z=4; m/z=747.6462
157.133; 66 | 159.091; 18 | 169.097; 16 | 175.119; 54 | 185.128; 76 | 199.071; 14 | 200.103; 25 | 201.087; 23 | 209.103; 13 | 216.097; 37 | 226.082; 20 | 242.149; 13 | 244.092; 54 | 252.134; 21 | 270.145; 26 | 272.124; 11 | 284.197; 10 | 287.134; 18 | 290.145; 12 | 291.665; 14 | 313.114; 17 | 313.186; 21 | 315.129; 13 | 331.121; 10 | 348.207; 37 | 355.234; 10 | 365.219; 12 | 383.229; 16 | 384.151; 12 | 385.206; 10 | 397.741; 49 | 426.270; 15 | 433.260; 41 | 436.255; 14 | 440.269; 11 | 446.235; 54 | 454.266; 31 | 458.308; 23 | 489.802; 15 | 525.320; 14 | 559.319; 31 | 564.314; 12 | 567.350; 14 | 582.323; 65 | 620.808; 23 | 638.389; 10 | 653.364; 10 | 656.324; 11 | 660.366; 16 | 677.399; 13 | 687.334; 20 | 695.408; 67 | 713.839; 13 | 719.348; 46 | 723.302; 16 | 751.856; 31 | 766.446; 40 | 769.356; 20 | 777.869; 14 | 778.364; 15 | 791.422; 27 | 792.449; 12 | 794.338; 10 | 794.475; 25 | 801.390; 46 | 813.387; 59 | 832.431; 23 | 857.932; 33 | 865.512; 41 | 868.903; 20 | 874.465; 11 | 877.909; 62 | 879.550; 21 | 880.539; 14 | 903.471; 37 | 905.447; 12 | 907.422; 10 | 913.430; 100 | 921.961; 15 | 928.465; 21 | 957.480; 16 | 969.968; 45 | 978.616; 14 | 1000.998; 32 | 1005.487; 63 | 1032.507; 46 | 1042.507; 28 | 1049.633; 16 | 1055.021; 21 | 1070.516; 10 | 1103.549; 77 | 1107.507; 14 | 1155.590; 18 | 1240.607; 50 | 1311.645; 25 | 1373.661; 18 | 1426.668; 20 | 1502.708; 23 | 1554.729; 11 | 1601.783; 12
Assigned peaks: a2 = 157.13, internal AP = 169.10, y1 = 175.12, b2 = 185.13, internal AQ = 200.10, internal AE = 201.09, internal AH = 209.10, internal QD-CO = 216.10, internal QL = 242.15, internal QD = 244.09, internal PAT-H2O = 252.13, internal PAT = 270.15, internal AEA = 272.12, internal LVA = 284.20, y2 = 290.15, internal LAQ = 313.19, internal AQD = 315.13, internal VALA = 355.23, internal PATL = 383.23, internal ALAE = 385.21, a5 = 426.27, b5-H2O = 436.26, y4 = 446.24, b5 = 454.27, y5 = 559.32, b6 = 567.35, internal PATLAQ = 582.32, y11++ = 620.81, b7 = 638.39, y12++ = 656.32, y13++ = 713.84, y6 = 719.35, b8 = 766.45, y14-NH3++ = 769.36, y14++ = 777.87, y14++ iso1 = 778.36, y15++ = 813.39, y7 = 832.43, y16-H2O++ = 868.90, y16++ = 877.91, y8 = 903.47, y17++ = 913.43, y18++ = 969.97, y19++ = 1005.49, y9 = 1032.51, b11 = 1049.63, y20++ = 1055.02, y10 = 1103.55, y11 = 1240.61, y12 = 1311.65, y13 = 1426.67, y14 = 1554.73
Best match: IAPATLAQLVALAEAQDAHAEALC(cam)LGVDR
Conf.: 98%
Calculated mass: 2986.5546 Da
Error: +0.4 ppm
Bonds covered: 24 of 28
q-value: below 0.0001
From protein: Universal stress protein family protein (SPO3527, Q5LMN6)
Position in protein: 15-43
Organism: Ruegeria pomeroyi
Neutral mass: 2986.556 Da

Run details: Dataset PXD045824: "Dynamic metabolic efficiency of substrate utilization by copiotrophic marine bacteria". Species in the dataset: Alteromonas macleodii and Ruegeria pomeroyi DSS-3. The sample: strain: DSS-3; material: cells; medium: glucose + acetate. The proteins had been digested by trypsin. Run on Orbitrap Fusion.